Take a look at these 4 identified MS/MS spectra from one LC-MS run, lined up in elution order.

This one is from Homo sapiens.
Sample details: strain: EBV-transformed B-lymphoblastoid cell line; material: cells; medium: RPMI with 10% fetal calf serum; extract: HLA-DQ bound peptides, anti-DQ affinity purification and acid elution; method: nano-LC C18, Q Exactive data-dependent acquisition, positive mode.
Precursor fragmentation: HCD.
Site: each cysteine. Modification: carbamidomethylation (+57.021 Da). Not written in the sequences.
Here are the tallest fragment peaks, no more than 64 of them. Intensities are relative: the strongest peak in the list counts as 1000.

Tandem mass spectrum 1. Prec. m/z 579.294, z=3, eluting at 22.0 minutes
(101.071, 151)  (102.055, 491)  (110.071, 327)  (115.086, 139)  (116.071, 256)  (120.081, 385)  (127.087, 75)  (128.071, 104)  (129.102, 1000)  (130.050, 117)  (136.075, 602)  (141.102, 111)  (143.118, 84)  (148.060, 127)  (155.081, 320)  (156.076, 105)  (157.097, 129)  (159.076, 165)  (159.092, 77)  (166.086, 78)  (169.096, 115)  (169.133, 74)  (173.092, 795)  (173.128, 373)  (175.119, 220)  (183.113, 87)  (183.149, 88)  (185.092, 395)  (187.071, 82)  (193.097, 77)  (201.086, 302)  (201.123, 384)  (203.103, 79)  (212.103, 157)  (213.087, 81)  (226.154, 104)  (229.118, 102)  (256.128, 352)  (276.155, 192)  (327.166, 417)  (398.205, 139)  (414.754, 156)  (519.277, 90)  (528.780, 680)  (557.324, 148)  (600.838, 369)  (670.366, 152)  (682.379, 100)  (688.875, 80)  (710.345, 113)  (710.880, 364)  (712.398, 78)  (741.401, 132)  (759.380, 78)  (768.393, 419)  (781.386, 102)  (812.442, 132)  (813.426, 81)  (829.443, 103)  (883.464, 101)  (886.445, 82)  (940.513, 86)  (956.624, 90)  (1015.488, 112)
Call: AEDGYSGVEVRVTPTR
Probability correct: 0.90
Competing matches: nothing close
Peak labels:
- 102.055: immonium E
- 136.075: immonium Y
- 173.092: a2
- 175.119: y1
- 201.086: b2
- 414.754: y7²⁺
- 557.324: y10²⁺
- 600.838: y11²⁺
- 710.880: y13²⁺
- 759.380: y14-H2O²⁺
- 768.393: y14²⁺
- 940.513: y8-NH3

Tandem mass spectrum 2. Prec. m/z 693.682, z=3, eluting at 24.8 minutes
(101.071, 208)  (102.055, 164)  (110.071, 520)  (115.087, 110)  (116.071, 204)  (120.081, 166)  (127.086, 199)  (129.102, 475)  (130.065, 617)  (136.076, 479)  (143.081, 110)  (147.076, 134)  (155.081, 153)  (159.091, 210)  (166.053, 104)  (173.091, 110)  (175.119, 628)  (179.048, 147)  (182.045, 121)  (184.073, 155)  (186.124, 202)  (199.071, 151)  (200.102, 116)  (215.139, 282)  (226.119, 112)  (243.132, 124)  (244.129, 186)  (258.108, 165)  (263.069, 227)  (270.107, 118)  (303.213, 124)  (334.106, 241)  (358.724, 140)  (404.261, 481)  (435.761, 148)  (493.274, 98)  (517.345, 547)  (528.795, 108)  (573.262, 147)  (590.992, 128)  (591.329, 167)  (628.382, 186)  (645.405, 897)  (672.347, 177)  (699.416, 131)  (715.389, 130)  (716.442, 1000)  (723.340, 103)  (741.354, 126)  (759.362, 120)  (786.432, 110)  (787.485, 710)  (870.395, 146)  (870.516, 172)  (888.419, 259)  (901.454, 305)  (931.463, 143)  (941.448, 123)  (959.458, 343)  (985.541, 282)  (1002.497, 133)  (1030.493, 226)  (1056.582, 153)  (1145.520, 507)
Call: EDLRSWTAADM[Oxidation]AAQITKR
Probability correct: 0.99
Competing matches: nothing close
Peak labels:
- 101.071: immonium Q
- 102.055: a1
- 115.087: int AA-CO
- 143.081: int AA
- 155.081: int TA-H2O
- 159.091: immonium W
- 173.091: int TA
- 175.119: y1
- 200.102: int AQ
- 215.139: int IT
- 226.119: int TAA-H2O
- 244.129: int TAA
- 258.108: int AAD
- 263.069: int DM[Oxidation]
- 303.213: y2
- 334.106: int ADM[Oxidation]
- 358.724: y6²⁺
- 404.261: y3
- 517.345: y4
- 573.262: b10²⁺
- 628.382: y5-NH3
- 645.405: y5
- 672.347: p-CH4SO³⁺
- 699.416: y6-NH3
- 716.442: y6
- 787.485: y7
- 870.516: y8-CH4SO
- 888.419: b7
- 931.463: a8
- 941.448: b8-H2O
- 959.458: b8
- 985.541: y9-CH4SO
- 1002.497: a9
- 1030.493: b9
- 1056.582: y10-CH4SO
- 1145.520: b10

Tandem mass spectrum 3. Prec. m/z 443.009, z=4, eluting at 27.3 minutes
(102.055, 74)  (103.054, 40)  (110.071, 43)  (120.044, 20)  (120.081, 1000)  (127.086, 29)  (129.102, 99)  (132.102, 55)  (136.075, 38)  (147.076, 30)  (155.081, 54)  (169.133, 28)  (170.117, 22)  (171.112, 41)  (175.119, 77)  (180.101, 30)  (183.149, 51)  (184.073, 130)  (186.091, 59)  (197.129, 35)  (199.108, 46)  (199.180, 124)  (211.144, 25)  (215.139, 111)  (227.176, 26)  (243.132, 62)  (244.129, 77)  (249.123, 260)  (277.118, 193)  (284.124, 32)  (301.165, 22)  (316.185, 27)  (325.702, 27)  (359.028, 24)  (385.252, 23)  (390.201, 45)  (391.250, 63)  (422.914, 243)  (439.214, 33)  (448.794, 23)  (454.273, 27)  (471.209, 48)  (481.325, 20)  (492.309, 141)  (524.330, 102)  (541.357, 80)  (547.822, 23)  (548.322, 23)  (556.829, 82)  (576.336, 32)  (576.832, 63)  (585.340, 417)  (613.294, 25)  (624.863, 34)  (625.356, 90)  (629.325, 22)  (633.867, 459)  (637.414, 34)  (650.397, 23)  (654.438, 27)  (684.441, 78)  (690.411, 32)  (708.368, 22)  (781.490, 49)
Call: FELLPGESNKIPRLR
Probability correct: 0.99
Competing matches: nothing close
Peak labels:
- 102.055: immonium E
- 120.081: immonium F
- 127.086: int PG-CO
- 155.081: int PG
- 175.119: y1
- 183.149: int LP-CO
- 199.180: int LL-CO
- 211.144: int LP
- 215.139: int EL-CO
- 227.176: int LL
- 243.132: int EL
- 249.123: a2
- 277.118: b2
- 284.124: int PGE
- 390.201: b3
- 422.914: y11³⁺
- 448.794: y7²⁺
- 492.309: y8²⁺
- 524.330: y4-NH3
- 541.357: y4
- 547.822: y9-H2O²⁺
- 548.322: y9-NH3²⁺
- 556.829: y9²⁺
- 576.336: y10-H2O²⁺
- 576.832: y10-NH3²⁺
- 585.340: y10²⁺
- 613.294: int PGESNK
- 624.863: y11-H2O²⁺
- 625.356: y11-NH3²⁺
- 633.867: y11²⁺
- 637.414: y5-NH3
- 654.438: y5
- 690.411: y12²⁺

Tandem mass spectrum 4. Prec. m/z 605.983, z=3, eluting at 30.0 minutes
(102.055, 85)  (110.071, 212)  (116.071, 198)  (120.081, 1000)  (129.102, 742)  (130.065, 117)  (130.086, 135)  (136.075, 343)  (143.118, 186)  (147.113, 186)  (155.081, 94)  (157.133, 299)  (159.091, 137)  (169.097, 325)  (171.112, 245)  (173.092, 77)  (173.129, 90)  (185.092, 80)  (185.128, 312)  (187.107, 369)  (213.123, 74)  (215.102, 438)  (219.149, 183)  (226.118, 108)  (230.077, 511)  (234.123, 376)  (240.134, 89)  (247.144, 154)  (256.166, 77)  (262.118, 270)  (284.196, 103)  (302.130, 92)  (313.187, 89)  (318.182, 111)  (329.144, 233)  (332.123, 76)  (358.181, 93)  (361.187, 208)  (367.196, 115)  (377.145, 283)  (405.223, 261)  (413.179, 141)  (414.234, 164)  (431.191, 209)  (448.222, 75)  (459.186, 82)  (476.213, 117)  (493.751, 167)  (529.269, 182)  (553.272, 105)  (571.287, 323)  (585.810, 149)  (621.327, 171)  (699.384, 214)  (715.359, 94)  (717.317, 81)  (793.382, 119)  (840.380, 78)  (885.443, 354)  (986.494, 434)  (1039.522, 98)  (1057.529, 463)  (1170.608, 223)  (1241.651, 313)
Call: VDNFVALATGEKGFGYK
Probability correct: 0.99
Competing matches: nothing close
Peak labels:
- 102.055: immonium E
- 120.081: immonium F
- 129.102: y1-H2O
- 130.086: y1-NH3
- 136.075: immonium Y
- 143.118: int VA-CO
- 147.113: y1
- 155.081: int AT-H2O
- 157.133: int AL-CO
- 171.112: int VA
- 173.092: int AT
- 185.128: int AL
- 187.107: a2
- 215.102: b2
- 219.149: int FV-CO
- 230.077: int DN
- 234.123: int NF-CO
- 247.144: int FV
- 256.166: int ALA
- 262.118: int NF
- 284.196: int VAL
- 318.182: int FVA
- 329.144: b3
- 361.187: int NFV
- 367.196: y3
- 377.145: int DNF
- 448.222: a4
- 459.186: b4-NH3
- 476.213: b4
- 493.751: y9²⁺
- 529.269: y10²⁺
- 571.287: y5
- 585.810: y11²⁺
- 621.327: y12²⁺
- 699.384: y6
- 885.443: y8
- 986.494: y9
- 1039.522: y10-H2O
- 1057.529: y10
- 1170.608: y11
- 1241.651: y12